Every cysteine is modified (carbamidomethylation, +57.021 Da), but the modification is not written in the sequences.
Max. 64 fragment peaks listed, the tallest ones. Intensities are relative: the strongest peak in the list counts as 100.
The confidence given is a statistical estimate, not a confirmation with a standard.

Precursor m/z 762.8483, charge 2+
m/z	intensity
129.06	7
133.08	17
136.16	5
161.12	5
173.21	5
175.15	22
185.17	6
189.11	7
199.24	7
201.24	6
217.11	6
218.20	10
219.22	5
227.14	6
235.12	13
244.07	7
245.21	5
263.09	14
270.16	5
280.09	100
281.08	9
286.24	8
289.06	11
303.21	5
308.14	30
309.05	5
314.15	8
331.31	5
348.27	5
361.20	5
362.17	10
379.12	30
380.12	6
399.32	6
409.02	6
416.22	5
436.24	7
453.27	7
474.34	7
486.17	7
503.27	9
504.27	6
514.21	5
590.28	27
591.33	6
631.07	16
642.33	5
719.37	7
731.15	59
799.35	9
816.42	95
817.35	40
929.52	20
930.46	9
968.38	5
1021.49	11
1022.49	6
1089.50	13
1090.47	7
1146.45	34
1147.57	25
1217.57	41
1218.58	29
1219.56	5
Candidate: CFAGCLPESSLQR [almost certain, 99%]
Mods: only the fixed ones | Molecular formula: C63H101N19O21S2 | Share of listed intensity explained: 66% | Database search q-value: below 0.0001 | Source protein: TBC1 domain family member 7 (TBC1D7, Q9P0N9) | Organism: Homo sapiens
Marked peaks: 280.09 is a2 | 816.42 is y7 | 1217.57 is y11 | 817.35 is y7 M+1 | 1146.45 is y10 | 379.12 is b3 | 308.14 is b2 | 1218.58 is y11 M+1 | 590.28 is y5 | 1147.57 is y10 M+1 | 175.15 is y1 | 929.52 is y8 | 133.08 is a1 | 1089.50 is y9 | 930.46 is y8 M+1 | 799.35 is y7-NH3 | 503.27 is y4 | 1090.47 is y9 M+1 | 719.37 is y6 | 436.24 is b4 | 486.17 is y4-NH3 | 380.12 is b3 M+1 | 591.33 is y5 M+1 | 399.32 is y3-NH3 | 416.22 is y3 | 361.20 is b3-H2O | 303.21 is y2

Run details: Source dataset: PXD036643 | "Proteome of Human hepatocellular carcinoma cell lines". Sample source (organism): Homo sapiens. Proteolysis: trypsin. Spectra were acquired by HCD fragmentation; the instrument was Q Exactive HF. Fragment m/z values are accurate only to about 0.5.